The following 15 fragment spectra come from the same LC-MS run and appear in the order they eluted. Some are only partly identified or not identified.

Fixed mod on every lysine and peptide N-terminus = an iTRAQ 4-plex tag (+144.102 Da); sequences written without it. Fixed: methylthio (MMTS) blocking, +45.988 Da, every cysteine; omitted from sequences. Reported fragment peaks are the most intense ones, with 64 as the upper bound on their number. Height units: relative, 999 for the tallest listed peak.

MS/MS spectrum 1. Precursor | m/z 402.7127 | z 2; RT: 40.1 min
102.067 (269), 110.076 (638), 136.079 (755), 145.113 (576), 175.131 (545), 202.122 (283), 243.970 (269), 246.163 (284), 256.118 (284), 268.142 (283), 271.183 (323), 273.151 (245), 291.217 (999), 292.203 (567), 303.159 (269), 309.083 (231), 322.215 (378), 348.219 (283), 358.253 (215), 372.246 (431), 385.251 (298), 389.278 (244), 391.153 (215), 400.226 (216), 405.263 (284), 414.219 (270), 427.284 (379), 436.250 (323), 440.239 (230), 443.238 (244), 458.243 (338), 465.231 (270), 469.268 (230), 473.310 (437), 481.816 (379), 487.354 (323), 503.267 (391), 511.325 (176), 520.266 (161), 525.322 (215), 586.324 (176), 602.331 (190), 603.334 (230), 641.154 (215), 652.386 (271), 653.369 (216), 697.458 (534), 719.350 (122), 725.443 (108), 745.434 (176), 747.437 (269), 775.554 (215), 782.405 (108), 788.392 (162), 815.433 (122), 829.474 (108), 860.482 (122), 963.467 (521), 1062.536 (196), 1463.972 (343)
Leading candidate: unknown

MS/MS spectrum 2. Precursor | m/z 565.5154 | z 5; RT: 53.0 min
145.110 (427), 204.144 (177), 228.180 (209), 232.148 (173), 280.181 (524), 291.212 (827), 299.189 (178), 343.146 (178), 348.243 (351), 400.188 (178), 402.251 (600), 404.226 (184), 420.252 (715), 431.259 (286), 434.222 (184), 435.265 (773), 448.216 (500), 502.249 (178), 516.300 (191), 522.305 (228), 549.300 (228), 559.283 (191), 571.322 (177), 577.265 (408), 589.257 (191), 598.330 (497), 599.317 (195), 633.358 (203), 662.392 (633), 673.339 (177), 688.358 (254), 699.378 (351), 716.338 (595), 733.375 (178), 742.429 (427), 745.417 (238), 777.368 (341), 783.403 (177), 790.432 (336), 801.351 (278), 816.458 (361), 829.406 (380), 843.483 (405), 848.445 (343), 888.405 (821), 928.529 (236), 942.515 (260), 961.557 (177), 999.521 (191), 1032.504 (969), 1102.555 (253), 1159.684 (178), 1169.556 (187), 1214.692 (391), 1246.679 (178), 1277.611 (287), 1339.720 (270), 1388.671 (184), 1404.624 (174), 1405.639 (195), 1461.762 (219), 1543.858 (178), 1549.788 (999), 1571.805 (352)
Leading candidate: no reliable match
Part of the spectrum fits: SSEERLADLEEK/3 at m/z 565.30, with b3 (448.216); y3 (549.300); y6 (848.445); b8 (1032.504); y9 (1246.679)

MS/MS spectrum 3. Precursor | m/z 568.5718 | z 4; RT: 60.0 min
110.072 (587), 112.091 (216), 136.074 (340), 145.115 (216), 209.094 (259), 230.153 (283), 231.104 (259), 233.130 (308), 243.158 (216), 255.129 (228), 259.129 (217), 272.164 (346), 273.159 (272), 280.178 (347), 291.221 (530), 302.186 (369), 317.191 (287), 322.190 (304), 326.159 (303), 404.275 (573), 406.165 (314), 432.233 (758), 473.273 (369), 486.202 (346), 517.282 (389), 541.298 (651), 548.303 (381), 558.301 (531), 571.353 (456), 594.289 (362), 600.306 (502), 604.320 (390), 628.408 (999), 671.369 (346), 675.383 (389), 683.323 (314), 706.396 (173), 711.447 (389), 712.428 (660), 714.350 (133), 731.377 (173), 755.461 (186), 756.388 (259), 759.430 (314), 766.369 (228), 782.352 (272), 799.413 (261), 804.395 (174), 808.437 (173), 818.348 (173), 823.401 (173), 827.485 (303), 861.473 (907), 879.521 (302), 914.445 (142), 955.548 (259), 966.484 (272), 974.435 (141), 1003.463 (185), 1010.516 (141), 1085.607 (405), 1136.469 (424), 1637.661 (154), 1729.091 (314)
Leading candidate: no confident match

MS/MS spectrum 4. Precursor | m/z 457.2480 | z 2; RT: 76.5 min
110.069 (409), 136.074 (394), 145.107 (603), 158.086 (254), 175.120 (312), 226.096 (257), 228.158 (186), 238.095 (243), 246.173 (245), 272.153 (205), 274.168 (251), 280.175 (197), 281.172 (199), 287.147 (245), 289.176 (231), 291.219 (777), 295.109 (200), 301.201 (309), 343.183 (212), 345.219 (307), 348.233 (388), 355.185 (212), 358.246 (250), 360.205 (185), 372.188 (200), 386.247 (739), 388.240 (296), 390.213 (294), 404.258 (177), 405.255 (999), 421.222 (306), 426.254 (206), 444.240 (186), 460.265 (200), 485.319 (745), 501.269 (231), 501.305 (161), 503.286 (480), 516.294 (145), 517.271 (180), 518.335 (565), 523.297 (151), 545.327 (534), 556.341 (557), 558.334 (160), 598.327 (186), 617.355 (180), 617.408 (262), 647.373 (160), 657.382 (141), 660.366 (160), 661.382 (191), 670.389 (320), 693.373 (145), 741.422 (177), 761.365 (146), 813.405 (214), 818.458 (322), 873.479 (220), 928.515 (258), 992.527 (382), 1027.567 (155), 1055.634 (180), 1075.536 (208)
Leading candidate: no reliable match

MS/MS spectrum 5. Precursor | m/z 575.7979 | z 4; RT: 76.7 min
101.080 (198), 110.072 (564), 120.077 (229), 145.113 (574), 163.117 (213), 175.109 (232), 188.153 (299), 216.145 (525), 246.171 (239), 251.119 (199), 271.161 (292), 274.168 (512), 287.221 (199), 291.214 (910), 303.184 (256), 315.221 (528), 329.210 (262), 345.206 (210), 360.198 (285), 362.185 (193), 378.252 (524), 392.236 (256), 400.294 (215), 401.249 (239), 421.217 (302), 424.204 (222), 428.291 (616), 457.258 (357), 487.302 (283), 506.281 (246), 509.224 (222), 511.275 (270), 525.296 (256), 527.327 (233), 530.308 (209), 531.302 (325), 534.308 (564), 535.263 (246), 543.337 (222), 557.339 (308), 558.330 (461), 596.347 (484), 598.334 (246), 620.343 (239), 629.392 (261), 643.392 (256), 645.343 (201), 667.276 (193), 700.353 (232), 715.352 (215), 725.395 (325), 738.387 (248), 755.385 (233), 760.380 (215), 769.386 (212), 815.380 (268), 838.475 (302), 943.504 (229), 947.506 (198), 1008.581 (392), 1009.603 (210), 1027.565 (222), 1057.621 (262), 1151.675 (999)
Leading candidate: unknown

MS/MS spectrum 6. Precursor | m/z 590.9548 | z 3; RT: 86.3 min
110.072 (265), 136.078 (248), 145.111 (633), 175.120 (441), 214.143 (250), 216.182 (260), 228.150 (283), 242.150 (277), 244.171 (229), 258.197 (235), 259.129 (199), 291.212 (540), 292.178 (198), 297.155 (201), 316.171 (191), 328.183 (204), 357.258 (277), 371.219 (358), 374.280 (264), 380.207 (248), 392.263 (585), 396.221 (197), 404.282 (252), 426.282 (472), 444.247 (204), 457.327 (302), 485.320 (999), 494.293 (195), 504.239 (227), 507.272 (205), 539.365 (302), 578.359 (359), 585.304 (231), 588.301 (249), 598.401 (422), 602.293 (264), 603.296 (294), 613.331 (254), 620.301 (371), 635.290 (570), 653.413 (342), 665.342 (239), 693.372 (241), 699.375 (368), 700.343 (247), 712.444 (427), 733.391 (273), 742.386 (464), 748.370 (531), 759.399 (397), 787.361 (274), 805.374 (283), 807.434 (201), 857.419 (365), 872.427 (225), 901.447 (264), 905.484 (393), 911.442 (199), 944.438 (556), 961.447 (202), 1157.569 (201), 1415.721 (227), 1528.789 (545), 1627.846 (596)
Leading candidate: no peptide assigned

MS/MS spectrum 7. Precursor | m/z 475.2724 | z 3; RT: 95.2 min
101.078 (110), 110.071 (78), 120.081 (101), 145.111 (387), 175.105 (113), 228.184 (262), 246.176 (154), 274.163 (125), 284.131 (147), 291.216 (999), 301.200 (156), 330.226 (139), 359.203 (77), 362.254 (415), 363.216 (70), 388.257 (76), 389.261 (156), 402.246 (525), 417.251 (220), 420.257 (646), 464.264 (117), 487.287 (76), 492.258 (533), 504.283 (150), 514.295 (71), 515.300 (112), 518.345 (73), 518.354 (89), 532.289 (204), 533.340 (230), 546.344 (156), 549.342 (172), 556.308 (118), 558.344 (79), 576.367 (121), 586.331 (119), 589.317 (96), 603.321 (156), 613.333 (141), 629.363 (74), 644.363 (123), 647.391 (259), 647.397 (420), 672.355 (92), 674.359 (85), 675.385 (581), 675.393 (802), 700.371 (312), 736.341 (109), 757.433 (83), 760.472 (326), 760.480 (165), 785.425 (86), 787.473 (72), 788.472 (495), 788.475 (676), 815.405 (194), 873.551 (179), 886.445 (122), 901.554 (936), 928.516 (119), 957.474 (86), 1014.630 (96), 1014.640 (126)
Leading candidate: no peptide assigned

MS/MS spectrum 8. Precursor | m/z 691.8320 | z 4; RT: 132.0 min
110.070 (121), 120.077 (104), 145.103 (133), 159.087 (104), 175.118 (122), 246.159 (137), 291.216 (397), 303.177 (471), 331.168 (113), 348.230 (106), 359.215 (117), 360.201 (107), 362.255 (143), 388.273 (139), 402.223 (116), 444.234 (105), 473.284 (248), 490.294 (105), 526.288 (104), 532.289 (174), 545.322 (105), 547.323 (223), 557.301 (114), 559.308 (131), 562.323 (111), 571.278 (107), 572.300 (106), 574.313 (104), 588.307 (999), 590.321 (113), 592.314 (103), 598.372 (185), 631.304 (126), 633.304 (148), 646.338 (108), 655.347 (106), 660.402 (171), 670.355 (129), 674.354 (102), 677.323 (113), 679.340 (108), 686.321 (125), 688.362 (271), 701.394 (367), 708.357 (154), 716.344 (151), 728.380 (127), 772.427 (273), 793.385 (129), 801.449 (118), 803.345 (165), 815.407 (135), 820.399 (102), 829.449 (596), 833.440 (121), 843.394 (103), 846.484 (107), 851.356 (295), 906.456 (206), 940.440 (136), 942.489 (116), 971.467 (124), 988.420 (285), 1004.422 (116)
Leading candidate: no peptide assigned

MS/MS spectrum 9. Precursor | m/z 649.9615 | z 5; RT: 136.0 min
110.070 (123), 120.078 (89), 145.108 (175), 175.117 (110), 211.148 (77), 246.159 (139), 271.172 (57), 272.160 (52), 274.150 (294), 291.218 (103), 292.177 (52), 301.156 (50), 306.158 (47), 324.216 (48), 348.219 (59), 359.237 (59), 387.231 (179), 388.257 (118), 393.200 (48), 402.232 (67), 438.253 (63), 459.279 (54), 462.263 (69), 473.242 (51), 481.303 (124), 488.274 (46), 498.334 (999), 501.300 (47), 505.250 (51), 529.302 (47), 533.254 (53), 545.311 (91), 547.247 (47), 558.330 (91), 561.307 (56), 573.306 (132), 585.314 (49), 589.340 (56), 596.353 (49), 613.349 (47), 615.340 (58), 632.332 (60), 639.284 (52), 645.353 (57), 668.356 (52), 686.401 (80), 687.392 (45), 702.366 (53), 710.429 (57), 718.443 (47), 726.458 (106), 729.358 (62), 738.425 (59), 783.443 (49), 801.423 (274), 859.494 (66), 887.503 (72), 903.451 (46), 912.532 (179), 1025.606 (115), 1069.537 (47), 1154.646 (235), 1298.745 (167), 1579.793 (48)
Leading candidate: unidentified

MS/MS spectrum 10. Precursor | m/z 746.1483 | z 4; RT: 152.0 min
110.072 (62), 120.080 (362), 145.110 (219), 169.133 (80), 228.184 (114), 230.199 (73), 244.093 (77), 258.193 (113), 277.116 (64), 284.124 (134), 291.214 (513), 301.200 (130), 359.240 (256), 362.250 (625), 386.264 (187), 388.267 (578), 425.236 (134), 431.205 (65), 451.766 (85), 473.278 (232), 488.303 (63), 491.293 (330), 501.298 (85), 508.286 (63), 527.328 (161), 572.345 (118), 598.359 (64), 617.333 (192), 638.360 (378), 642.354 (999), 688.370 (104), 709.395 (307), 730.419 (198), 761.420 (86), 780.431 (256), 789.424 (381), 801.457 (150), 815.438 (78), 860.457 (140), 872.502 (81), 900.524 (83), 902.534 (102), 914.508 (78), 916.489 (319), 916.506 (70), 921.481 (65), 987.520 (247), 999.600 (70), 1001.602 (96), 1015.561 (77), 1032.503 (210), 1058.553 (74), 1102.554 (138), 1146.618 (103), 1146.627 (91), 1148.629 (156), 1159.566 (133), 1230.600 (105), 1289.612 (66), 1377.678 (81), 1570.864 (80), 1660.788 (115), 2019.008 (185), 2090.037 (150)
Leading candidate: no confident match

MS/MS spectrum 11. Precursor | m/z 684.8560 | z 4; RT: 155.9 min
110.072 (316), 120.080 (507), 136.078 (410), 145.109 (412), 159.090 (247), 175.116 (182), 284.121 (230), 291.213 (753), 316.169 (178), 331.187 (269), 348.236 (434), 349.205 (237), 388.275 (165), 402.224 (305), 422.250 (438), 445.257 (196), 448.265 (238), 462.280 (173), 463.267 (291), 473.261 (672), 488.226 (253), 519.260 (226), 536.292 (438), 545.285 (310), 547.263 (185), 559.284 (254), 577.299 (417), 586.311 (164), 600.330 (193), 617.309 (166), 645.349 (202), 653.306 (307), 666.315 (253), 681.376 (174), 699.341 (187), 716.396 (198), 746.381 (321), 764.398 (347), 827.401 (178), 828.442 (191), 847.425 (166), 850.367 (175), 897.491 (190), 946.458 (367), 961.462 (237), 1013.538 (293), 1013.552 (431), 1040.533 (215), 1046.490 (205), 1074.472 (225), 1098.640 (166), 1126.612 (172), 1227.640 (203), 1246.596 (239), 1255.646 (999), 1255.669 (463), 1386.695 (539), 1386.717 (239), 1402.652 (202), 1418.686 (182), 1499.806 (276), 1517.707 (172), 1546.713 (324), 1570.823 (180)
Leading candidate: unknown

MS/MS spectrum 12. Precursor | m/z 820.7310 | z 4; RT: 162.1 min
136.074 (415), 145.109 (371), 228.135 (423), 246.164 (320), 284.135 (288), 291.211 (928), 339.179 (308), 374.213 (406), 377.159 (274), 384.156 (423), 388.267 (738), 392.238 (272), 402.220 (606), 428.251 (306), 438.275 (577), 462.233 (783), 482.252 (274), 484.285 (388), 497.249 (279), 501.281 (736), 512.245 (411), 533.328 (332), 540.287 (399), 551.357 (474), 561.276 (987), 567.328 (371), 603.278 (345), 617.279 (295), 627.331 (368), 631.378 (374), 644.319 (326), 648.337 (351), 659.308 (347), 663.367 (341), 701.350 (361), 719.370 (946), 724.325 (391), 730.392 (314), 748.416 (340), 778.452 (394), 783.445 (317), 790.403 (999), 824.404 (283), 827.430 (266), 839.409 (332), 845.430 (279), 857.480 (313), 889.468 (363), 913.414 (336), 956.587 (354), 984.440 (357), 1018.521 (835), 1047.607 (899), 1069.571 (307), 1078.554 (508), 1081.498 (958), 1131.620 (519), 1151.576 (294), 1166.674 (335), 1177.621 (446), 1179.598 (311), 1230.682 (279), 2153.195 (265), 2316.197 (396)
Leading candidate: none found

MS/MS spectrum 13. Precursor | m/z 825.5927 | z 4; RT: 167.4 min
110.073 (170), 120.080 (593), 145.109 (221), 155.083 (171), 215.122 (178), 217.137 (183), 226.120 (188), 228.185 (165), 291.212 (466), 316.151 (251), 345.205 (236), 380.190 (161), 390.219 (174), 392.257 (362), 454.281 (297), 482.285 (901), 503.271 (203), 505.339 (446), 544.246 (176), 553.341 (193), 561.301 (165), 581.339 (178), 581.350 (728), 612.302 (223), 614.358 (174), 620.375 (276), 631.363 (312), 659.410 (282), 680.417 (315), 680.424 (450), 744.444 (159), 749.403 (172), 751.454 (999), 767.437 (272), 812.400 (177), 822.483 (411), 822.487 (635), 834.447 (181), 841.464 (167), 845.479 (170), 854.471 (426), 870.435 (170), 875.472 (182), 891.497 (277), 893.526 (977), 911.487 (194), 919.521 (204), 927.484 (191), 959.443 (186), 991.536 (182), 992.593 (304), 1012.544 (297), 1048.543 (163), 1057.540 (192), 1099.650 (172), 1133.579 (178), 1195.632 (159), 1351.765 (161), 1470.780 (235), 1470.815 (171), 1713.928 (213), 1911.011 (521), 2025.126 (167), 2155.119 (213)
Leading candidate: EANGIVRVNPDICMGCQACAMACPYDAR (tentative)
Marked peaks:
110.073 170 ?
120.080 593 ?
145.109 221 cleaved tag
155.083 171 ?
215.122 178 ?
217.137 183 ?
226.120 188 ?
228.185 165 ?
291.212 466 ?
316.151 251 ?
345.205 236 ?
380.190 161 ?
390.219 174 ?
392.257 362 ?
454.281 297 ?
482.285 901 ?
503.271 203 ?
505.339 446 ?
544.246 176 ?
553.341 193 ?
561.301 165 ?
581.339 178 ?
581.350 728 ?
612.302 223 b5-NH3
614.358 174 ?
620.375 276 ?
631.363 312 ?
659.410 282 ?
680.417 315 ?
680.424 450 ?
744.444 159 ?
749.403 172 ?
751.454 999 ?
767.437 272 ?
812.400 177 ?
822.483 411 ?
822.487 635 ?
834.447 181 ?
841.464 167 ?
845.479 170 ?
854.471 426 ?
870.435 170 ?
875.472 182 ?
891.497 277 ?
893.526 977 ?
911.487 194 ?
919.521 204 ?
927.484 191 ?
959.443 186 ?
991.536 182 ?
992.593 304 ?
1012.544 297 ?
1048.543 163 ?
1057.540 192 ?
1099.650 172 ?
1133.579 178 ?
1195.632 159 ?
1351.765 161 ?
1470.780 235 ?
1470.815 171 ?
1713.928 213 ?
1911.011 521 ?
2025.126 167 ?
2155.119 213 ?

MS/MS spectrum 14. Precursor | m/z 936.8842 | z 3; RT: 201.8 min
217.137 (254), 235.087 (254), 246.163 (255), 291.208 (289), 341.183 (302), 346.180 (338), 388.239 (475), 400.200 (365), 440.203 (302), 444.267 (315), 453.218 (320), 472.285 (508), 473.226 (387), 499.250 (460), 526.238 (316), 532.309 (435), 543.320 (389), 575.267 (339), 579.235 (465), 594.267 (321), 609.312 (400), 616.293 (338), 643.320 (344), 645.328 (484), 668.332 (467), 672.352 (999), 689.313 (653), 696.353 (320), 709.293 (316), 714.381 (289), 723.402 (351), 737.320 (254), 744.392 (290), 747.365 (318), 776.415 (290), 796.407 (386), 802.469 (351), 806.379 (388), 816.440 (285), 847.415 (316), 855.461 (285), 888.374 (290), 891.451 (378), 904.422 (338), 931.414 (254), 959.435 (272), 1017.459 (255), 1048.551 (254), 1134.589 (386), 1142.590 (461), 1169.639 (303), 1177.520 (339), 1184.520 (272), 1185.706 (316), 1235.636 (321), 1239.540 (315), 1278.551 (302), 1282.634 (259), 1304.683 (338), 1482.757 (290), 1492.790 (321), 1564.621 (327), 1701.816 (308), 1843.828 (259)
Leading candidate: unknown

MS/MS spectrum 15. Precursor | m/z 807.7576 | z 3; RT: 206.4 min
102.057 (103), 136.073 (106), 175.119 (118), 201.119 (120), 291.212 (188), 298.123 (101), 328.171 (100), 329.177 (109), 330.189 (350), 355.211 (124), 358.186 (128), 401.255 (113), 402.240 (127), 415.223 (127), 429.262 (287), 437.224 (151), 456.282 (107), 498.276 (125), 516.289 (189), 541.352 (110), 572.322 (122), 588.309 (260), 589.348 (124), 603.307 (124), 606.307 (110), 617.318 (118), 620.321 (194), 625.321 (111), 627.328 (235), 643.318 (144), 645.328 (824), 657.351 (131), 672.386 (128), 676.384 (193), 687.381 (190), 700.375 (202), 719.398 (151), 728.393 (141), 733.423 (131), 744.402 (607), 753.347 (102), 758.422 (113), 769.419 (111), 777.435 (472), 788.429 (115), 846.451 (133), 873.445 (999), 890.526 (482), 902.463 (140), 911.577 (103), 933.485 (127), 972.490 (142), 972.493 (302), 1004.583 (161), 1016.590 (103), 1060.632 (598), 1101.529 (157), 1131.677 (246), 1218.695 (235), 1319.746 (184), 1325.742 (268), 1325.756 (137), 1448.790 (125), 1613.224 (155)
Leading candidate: ADPLHVVDTRLSTNIGDGQIR (tentative)
Marked peaks:
102.057 103 ?
136.073 106 ?
175.119 118 y1
201.119 120 ?
291.212 188 ?
298.123 101 ?
328.171 100 ?
329.177 109 ?
330.189 350 ?
355.211 124 ?
358.186 128 ?
401.255 113 ?
402.240 127 ?
415.223 127 ?
429.262 287 ?
437.224 151 ?
456.282 107 ?
498.276 125 ?
516.289 189 ?
541.352 110 ?
572.322 122 ?
588.309 260 y5
589.348 124 ?
603.307 124 ?
606.307 110 ?
617.318 118 ?
620.321 194 ?
625.321 111 ?
627.328 235 y6-H2O
643.318 144 ?
645.328 824 y6
657.351 131 ?
672.386 128 b11-H2O^2+
676.384 193 ?
687.381 190 ?
700.375 202 ?
719.398 151 ?
728.393 141 ?
733.423 131 ?
744.402 607 ?
753.347 102 ?
758.422 113 y7
769.419 111 ?
777.435 472 b6
788.429 115 ?
846.451 133 ?
873.445 999 ?
890.526 482 ?
902.463 140 ?
911.577 103 ?
933.485 127 ?
972.490 142 ?
972.493 302 ?
1004.583 161 ?
1016.590 103 ?
1060.632 598 ?
1101.529 157 ?
1131.677 246 ?
1218.695 235 ?
1319.746 184 ?
1325.742 268 ?
1325.756 137 ?
1448.790 125 b12
1613.224 155 ?

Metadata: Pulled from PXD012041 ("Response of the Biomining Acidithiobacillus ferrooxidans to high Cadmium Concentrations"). Sample: Acidithiobacillus ferrooxidans ATCC 53993. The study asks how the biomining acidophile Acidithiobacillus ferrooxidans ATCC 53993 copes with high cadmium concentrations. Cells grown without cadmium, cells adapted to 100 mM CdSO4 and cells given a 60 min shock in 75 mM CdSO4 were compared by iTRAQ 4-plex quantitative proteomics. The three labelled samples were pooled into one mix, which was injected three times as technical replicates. Cleavage enzyme: trypsin. Spectra were acquired on TripleTOF 5600.